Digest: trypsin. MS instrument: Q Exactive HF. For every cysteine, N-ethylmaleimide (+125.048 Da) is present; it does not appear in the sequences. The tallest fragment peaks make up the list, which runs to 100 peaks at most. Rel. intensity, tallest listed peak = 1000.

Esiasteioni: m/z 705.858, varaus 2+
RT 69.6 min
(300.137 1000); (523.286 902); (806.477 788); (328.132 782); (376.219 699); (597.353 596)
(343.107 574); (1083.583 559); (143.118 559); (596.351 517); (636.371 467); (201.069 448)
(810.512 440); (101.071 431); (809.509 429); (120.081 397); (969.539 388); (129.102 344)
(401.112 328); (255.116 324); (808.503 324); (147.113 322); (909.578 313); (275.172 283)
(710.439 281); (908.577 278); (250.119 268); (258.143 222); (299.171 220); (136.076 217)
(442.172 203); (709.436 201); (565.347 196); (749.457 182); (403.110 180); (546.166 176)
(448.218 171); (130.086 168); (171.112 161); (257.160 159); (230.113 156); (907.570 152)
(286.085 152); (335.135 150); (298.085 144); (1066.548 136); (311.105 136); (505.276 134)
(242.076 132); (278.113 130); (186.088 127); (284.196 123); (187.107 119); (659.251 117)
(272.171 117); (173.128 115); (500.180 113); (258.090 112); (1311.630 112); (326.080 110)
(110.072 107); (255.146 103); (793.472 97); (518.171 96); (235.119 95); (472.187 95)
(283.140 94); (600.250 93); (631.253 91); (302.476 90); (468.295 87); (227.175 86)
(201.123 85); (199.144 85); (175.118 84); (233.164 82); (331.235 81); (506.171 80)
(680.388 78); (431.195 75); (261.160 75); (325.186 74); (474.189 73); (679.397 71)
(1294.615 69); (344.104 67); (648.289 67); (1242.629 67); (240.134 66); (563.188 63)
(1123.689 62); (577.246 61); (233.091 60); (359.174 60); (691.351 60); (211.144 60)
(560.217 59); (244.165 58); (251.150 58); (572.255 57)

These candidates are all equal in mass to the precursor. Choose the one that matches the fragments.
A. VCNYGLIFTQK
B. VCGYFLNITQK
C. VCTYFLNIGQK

Answer: A
The counts of b and y ions that match are 12 for A, 6 for B and 5 for C.

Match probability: 99%
Assignments: 101.071 (imm Q) | 120.081 (imm F) | 129.102 (y1-H2O+) | 130.086 (y1-NH3+) | 136.076 (imm Y) | 147.113 (y1+) | 257.160 (y2-H2O+) | 258.143 (y2-NH3+) | 275.172 (y2+) | 284.196 (int(GLI)) | 300.137 (a2+) | 328.132 (b2+) | 335.135 (int(NYG)) | 376.219 (y3+) | 442.172 (b3+) | 448.218 (int(NYGL)) | 505.276 (y4-H2O+) | 506.171 (int(CNY)) | 523.286 (y4+) | 563.188 (int(CNYG)) | 636.371 (y5+) | 749.457 (y6+) | 806.477 (y7+) | 969.539 (y8+) | 1066.548 (y9-NH3+) | 1083.583 (y9+) | 1294.615 (y10-NH3+) | 1311.630 (y10+)